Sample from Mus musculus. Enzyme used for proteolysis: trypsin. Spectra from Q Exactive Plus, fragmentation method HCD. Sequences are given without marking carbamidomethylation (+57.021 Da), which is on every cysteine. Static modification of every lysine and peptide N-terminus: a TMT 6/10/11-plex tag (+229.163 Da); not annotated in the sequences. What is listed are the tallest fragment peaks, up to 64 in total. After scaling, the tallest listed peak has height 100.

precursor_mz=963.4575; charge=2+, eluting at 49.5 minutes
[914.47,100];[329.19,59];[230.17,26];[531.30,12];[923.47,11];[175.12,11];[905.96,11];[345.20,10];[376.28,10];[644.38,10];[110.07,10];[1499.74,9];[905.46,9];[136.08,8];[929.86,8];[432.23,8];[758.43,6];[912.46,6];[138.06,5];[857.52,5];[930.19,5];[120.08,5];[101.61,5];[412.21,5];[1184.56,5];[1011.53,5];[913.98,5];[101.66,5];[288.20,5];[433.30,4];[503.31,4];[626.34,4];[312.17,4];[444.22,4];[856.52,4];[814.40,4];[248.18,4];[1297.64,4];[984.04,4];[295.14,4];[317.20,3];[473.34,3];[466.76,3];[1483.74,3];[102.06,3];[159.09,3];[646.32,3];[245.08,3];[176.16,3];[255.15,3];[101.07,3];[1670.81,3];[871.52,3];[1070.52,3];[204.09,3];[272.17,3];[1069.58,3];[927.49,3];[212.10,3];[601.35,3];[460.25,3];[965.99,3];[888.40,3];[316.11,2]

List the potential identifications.
DSVINLS[Phospho]ESVEDGPR (95%)

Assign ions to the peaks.
| m/z | ion |
|---|---|
| 102.06 | Imm-E |
| 175.12 | y1 |
| 230.17 | cleaved tag |
| 245.08 | int(ED) |
| 255.15 | y2-NH3 |
| 272.17 | y2 |
| 312.17 | y3-NH3 |
| 317.20 | a1 |
| 329.19 | y3 |
| 345.20 | b1 |
| 432.23 | b2 |
| 444.22 | y4 |
| 503.31 | a3 |
| 531.30 | b3 |
| 644.38 | b4 |
| 758.43 | b5 |
| 888.40 | y8 |
| 914.47 | prec-H3PO4++ |
| 1069.58 | b8-H3PO4 |
| 1070.52 | y10-H3PO4 |
| 1184.56 | y11-H3PO4 |
| 1297.64 | y12-H3PO4 |
| 1483.74 | y14-H3PO4 |
| 1499.74 | b12-H3PO4 |